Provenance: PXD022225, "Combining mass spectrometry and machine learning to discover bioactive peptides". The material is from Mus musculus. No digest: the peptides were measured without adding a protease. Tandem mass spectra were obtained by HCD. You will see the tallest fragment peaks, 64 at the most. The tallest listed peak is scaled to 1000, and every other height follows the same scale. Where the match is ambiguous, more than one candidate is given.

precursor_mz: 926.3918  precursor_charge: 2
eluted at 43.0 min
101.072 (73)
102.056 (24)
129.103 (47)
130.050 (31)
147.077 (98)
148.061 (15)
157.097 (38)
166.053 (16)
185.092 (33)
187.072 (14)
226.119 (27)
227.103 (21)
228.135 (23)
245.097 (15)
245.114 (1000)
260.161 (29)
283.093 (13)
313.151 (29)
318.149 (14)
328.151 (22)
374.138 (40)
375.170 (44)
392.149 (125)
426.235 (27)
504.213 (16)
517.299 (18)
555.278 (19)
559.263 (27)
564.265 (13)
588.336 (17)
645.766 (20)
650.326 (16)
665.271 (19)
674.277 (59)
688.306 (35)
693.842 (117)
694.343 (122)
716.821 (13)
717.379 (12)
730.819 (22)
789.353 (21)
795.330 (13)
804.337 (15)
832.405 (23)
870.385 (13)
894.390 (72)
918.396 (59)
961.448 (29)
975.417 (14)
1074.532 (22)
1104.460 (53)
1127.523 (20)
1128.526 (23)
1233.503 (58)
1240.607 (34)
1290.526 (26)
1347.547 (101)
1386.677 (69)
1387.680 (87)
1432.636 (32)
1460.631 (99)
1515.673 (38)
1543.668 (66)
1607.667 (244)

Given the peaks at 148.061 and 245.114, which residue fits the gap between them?
The gap is 97.053, which matches proline (P), residue mass 97.053.

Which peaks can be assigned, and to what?
148.061 y1 +E | 245.114 y2 +P | 392.149 y3 +M[Oxidation] | 559.263 b4 | 688.306 b5 +E | 789.353 b6 +T | 918.396 b7 +E | 975.417 b8 +G | 1104.460 b9 +E | 1233.503 b10 +E | 1290.526 b11 +G | 645.766 b11²⁺ | 1347.547 b12 +G | 674.277 b12²⁺ | 1460.631 b13 +L | 730.819 b13²⁺ | 1607.667 b14 +M[Oxidation] | 804.337 b14²⁺ | 130.050 y1-H2O | 227.103 y2-H2O | 328.151 y3-CH4SO | 374.138 y3-H2O | 555.278 y6-CH4SO | 870.385 y9-CH4SO | 665.271 b12-H2O²⁺ | 1543.668 b14-CH4SO | 795.330 b14-H2O²⁺ | 1432.636 a13 | 894.390 p-CH4SO²⁺ | 187.072 EG internal | 228.135 GGL internal | 245.097 M[Oxidation]P internal | 318.149 GLM[Oxidation] internal | 375.170 GGLM[Oxidation] internal | 102.056 imm(E)

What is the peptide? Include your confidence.
RSWEETEGEEGGLM[Oxidation]PE - 99%